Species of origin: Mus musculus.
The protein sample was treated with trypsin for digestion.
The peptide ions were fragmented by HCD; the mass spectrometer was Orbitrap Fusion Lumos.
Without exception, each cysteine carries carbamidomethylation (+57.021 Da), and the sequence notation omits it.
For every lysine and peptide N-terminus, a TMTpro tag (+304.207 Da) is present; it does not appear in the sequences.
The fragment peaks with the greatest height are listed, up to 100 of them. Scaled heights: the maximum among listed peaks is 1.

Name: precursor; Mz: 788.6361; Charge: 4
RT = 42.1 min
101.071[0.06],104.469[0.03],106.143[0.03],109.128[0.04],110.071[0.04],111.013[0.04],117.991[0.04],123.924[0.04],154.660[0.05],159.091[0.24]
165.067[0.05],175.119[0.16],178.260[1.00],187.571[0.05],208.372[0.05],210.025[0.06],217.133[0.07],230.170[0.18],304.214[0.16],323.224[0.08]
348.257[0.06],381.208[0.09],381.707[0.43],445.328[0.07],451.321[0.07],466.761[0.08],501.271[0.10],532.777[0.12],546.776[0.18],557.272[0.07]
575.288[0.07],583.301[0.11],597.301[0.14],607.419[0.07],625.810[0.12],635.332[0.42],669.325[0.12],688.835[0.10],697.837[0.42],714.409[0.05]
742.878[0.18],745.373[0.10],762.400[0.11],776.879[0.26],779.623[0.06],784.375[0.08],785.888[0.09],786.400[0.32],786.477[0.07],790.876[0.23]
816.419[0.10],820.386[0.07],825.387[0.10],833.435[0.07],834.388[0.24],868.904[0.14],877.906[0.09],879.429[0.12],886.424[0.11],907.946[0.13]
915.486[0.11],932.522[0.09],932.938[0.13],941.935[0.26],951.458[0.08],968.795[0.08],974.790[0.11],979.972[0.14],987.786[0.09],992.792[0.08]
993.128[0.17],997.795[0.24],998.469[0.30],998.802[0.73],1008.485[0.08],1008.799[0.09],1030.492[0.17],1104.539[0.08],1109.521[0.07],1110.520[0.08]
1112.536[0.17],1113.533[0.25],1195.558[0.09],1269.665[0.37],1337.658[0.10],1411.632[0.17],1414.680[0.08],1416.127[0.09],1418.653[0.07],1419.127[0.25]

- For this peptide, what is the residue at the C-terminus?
  Residue: arginine (R).

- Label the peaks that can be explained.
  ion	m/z
y(1)+	175.119
y(2)+	607.419
y(2)++	304.214
y(7)+	1269.665
y(7)++	635.332
y(9)++	742.878
y(10)++	786.400
y(11)++	879.429
y(12)++	907.946
y(13)++	951.458
y(14)++	979.972
y(15)++	1030.492
y(16)++	1110.520
y(18)++	1195.558
b(4)+	762.400
b(4)++	381.707
b(5)+	833.435
b(6)+	932.522
b(6)++	466.761
b(7)++	546.776
b(8)++	597.301
b(9)++	625.810
b(10)+	1337.658
b(10)++	669.325
b(11)++	697.837
b(12)++	790.876
b(13)++	834.388
b(14)++	877.906
b(15)++	941.935
b(21)+++	993.128
b(4)-NH3+	745.373
b(5)-NH3+	816.419
b(6)-NH3+	915.486
b(11)-H2O++	688.835
b(13)-H2O++	825.387
b(14)-H2O++	868.904
b(15)-H2O++	932.938
parent-NH3++++	784.375
imm. Q	101.071
imm. W	159.091

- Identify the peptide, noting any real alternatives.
  ERGDAVCTGSGWSSQPFCEEKR (99%)

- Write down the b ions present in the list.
  b4, b5, b6, b7, b8, b9, b10, b11, b12, b13, b14, b15 and b21.

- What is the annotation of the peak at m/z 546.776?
  The m/z 546.776 peak is b(7)++, meaning the first 7 residues (ERGDAVC), charge 2+.